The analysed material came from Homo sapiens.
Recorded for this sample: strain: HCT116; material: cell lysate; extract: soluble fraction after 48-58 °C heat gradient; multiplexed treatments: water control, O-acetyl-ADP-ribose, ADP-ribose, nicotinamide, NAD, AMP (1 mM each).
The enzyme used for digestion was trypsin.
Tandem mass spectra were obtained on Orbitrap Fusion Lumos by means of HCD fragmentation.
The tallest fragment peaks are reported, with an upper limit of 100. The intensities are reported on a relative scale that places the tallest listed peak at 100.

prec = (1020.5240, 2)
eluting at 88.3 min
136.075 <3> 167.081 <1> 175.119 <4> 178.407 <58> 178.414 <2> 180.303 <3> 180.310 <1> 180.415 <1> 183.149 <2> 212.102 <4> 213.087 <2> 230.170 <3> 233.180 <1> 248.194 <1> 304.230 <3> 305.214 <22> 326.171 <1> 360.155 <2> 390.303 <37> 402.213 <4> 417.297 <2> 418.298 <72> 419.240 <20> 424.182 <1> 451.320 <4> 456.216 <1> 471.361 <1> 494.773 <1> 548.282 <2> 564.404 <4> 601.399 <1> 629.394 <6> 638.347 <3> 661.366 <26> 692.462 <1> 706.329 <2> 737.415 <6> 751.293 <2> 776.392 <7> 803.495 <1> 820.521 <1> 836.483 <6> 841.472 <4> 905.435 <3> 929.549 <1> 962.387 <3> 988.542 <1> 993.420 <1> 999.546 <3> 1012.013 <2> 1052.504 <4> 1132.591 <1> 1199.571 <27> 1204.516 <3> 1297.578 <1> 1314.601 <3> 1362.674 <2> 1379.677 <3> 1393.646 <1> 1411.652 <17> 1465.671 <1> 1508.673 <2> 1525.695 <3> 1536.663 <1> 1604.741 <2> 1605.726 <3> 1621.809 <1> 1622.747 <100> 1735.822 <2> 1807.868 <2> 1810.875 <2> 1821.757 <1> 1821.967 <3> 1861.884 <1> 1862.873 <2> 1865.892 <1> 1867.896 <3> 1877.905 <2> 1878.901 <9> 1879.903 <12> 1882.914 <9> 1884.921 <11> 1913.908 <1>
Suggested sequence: [+304.2071]-IPNPDFFEDLEPFR - 0.99
Precursor mass error: +0.5 ppm
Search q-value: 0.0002
Measured neutral mass: 2039.033 Da
Annotated peaks: y1+ = 175.119, internal PN = 212.102, internal PD = 213.087, whole tag = 305.214, internal PDF = 360.155, a1+ = 390.303, y3-NH3+ = 402.213, b1+ = 418.298, y3+ = 419.240, internal PNPD = 424.182, y4+ = 548.282, a3+ = 601.399, b3+ = 629.394, y5+ = 661.366, y11++ = 706.329, internal PDFFED = 751.293, y6+ = 776.392, b5+ = 841.472, y7+ = 905.435, b6+ = 988.542, parent-NH3++ = 1012.013, y8+ = 1052.504, y9+ = 1199.571, y10-NH3+ = 1297.578, y10+ = 1314.601, b9+ = 1379.677, y11-H2O+ = 1393.646, y11+ = 1411.652, y12-NH3+ = 1508.673, y12+ = 1525.695, y13-H2O+ = 1604.741, y13-NH3+ = 1605.726, b11+ = 1621.809, y13+ = 1622.747